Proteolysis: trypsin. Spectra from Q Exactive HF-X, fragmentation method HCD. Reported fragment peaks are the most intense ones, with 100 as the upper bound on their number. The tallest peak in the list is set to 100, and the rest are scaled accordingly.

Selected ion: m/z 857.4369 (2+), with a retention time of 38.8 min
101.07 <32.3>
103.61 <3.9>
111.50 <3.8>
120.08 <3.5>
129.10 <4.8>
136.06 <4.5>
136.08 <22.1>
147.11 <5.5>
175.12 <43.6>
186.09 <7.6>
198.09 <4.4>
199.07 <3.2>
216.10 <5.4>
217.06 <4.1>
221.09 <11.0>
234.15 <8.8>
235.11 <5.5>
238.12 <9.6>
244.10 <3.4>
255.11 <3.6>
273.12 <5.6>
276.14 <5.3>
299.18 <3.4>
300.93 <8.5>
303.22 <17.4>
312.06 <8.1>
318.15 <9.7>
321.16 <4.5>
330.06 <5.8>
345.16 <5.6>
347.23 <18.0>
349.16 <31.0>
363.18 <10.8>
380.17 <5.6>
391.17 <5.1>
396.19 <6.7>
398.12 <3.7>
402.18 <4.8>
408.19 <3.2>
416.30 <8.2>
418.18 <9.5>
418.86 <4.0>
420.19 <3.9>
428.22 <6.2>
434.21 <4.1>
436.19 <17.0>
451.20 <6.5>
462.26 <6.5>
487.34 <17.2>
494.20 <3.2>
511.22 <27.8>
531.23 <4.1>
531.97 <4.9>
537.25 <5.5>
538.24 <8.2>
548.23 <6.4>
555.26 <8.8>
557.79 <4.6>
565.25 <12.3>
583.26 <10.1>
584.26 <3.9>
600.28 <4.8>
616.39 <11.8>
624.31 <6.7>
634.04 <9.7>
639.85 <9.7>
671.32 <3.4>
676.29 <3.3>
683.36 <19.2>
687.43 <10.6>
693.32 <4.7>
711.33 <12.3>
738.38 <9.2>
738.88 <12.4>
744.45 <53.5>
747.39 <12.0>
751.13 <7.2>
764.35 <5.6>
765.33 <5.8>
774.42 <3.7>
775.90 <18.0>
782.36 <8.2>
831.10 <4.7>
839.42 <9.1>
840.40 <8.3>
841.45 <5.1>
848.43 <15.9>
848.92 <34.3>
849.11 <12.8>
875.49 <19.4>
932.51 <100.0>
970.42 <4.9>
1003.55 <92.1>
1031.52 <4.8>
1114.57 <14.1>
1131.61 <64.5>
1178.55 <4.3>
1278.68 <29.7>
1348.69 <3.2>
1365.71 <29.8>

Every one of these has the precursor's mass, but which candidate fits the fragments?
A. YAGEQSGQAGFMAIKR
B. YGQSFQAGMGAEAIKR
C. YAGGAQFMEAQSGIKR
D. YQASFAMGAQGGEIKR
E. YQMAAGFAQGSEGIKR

Final answer: B, YGQSFQAGMGAEAIKR. b and y ions matched in the spectrum: 6 for A, 21 for B, 9 for C, 4 for D and 6 for E.

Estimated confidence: 99%
Assigned peaks: 175.12 (y1), 303.22 (y2), 416.30 (y3), 487.34 (y4), 616.39 (y5), 687.43 (y6), 744.45 (y7), 875.49 (y8), 932.51 (y9), 1003.55 (y10), 1131.61 (y11), 1278.68 (y12), 639.85 (y12 2+), 1365.71 (y13), 683.36 (y13 2+), 747.39 (y14 2+), 775.90 (y15 2+), 221.09 (b2), 349.16 (b3), 436.19 (b4), 583.26 (b5), 711.33 (b6), 782.36 (b7), 970.42 (b9), 557.79 (y11-NH3 2+), 1348.69 (y13-NH3), 738.38 (y14-H2O 2+), 738.88 (y14-NH3 2+), 418.18 (b4-H2O), 565.25 (b5-H2O), 764.35 (b7-H2O), 765.33 (b7-NH3), 321.16 (a3), 408.19 (a4), 555.26 (a5), 848.43 (parent-H2O 2+), 848.92 (parent-NH3 2+), 186.09 (int(GQ)), 198.09 (int(QS-H2O)), 216.10 (int(QS)), 235.11 (int(SF)), 255.11 (int(GQS-H2O)), 273.12 (int(GQS)), 276.14 (int(FQ)), 420.19 (int(GQSF)), 434.21 (int(SFQA)), 101.07 (immonium Q), 120.08 (immonium F), 136.08 (immonium Y)